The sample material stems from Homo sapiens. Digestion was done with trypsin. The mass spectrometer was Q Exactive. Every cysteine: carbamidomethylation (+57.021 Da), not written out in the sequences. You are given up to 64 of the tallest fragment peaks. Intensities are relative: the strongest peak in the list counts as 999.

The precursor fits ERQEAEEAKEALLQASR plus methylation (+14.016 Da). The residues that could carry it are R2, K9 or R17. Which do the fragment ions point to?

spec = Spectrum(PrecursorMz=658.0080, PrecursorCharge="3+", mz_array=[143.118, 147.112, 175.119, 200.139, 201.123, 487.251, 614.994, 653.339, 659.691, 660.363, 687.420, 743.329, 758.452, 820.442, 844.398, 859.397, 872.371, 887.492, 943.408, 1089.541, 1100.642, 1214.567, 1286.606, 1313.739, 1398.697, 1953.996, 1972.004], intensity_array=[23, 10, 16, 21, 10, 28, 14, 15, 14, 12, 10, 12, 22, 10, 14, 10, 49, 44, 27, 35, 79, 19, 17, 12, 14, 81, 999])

b7 at 872.371, b8 at 943.408 and y10 at 1100.642: consistent with K9, not with R2. The modification must be on K9, not on R17, to fit y7 at 758.452, y8 at 887.492 and b10 at 1214.567. The modified residue is K9: ERQEAEEAK(me)EALLQASR.

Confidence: high
Marked peaks:
* 1972.004 = parent
* 1100.642 = y10
* 872.371 = b7
* 887.492 = y8
* 943.408 = b8
* 758.452 = y7
* 1214.567 = b10
* 175.119 = y1
* 1398.697 = b12
* 614.994 = y16+++
* 743.329 = b6
* 687.420 = y6